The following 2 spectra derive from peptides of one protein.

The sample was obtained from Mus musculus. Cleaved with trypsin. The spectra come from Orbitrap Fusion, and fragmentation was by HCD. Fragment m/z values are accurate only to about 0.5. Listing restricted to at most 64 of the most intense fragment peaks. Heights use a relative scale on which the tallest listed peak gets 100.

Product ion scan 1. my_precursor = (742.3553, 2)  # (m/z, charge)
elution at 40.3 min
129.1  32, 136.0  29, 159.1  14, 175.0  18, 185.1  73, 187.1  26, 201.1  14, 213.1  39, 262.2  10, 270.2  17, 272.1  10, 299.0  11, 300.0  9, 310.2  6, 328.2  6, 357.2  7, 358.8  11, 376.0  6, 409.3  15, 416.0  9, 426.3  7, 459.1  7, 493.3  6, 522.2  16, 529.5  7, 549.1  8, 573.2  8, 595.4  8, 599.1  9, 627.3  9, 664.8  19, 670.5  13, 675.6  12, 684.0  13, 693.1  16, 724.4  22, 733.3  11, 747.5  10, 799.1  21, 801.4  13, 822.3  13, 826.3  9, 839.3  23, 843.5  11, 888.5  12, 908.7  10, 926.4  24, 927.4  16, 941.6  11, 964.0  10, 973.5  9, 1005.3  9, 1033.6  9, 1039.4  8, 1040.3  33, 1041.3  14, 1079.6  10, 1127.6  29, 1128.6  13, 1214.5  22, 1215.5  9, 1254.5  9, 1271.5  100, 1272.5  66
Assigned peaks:
175.0 → y1
262.2 → y2
409.3 → y3
522.2 → y4
724.4 → y6
839.3 → y7
926.4 → y8
1040.3 → y9
1127.6 → y10
1214.5 → y11
1271.5 → y12
693.1 → y13++
213.1 → b2
270.2 → b3
357.2 → b4
822.3 → y7-NH3
1254.5 → y12-NH3
426.3 → b5-H2O
185.1 → a2
627.3 → b7-H2O or y12-H2O++
733.3 → parent-H2O++
927.4 → y8 isotope
1041.3 → y9 isotope
1128.6 → y10 isotope
1215.5 → y11 isotope
1272.5 → y12 isotope
Putative peptide: VLGSSNSDSDLFSR
Posterior probability: 99%

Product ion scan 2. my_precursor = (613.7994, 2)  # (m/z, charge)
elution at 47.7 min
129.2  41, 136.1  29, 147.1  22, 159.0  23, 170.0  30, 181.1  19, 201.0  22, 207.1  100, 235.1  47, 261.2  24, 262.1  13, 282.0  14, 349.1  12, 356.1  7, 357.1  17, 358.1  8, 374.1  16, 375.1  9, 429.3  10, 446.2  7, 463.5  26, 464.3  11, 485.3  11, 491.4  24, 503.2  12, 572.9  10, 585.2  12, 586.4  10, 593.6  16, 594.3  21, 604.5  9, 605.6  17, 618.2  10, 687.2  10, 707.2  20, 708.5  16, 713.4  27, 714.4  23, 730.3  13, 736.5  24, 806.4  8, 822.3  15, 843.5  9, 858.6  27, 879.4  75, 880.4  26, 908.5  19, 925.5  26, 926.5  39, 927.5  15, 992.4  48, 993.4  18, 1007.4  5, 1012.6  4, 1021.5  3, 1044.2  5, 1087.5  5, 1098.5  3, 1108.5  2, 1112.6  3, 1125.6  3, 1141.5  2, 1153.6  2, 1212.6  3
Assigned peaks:
147.1 → y1
262.1 → y2
349.1 → y3
594.3 → y6
707.2 → y7
822.3 → y8
879.4 → y9
992.4 → y10
235.1 → b2
129.2 → y1-H2O
207.1 → a2
880.4 → y9 isotope
993.4 → y10 isotope
Putative peptide: SFLGDLSSASDK
Posterior probability: 99%

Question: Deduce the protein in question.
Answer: Tau-tubulin kinase 2 (Ttbk2, Q3UVR3).

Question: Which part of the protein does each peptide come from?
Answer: SFLGDLSSASDK (989-1000), VLGSSNSDSDLFSR (1096-1109).

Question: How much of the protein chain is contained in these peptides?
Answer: 26 of 1243 residues, which is 2%.